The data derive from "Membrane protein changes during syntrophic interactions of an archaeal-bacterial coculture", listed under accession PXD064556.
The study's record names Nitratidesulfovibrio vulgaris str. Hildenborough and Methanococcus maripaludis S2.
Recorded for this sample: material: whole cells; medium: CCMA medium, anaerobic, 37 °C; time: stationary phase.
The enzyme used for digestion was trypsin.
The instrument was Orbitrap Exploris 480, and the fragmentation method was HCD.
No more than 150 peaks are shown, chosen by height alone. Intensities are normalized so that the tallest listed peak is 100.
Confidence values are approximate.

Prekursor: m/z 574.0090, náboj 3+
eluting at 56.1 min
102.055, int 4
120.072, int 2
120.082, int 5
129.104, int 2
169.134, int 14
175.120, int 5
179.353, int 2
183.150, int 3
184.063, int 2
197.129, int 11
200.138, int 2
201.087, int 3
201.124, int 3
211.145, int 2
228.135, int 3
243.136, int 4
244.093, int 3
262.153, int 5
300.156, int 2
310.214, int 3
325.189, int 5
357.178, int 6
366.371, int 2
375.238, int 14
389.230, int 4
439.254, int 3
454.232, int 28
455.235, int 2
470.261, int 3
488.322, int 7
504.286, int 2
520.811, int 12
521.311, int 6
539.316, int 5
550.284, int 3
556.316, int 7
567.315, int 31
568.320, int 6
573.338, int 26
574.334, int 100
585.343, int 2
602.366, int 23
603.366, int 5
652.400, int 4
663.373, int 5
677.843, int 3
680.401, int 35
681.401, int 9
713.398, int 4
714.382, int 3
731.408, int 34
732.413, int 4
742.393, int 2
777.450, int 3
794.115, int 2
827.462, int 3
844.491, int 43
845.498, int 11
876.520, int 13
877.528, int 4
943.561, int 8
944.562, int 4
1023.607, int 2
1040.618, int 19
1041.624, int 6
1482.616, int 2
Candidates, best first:
1. PLNEIIPVIENLISR, 99%
PTMs: none
Chemical formula: C78H134N20O23
Species: Methanococcus maripaludis
Precursor neutral mass: 1719.005 Da
Fragment assignments:
ion	m/z
y1	175.120
y2	262.153
y3	375.238
y4	488.322
y5	602.366
y6	731.408
y7	844.491
y8	943.561
y9	1040.618
y9²⁺	520.811
b2	211.145
b3	325.189
b4	454.232
b5	567.315
b6	680.401
b7	777.450
b8	876.520
y5-NH3	585.343
y6-H2O	713.398
y6-NH3	714.382
y7-NH3	827.462
b5-NH3	550.284
b6-NH3	663.373
a2	183.150
internal PV-CO	169.134
internal PV	197.129
internal LN-CO	200.138
internal IS	201.124
internal LN	228.135
internal EI	243.136
internal NE	244.093
internal IPV	310.214
internal LNE	357.178
internal PVIE	439.254
internal LNEI	470.261
immonium E	102.055
b4 M+1	455.235
y9²⁺ M+1	521.311
b5 M+1	568.320
y5 M+1	603.366
b6 M+1	681.401
y6 M+1	732.413
y7 M+1	845.498
b8 M+1	877.528
y8 M+1	944.562
y9 M+1	1041.624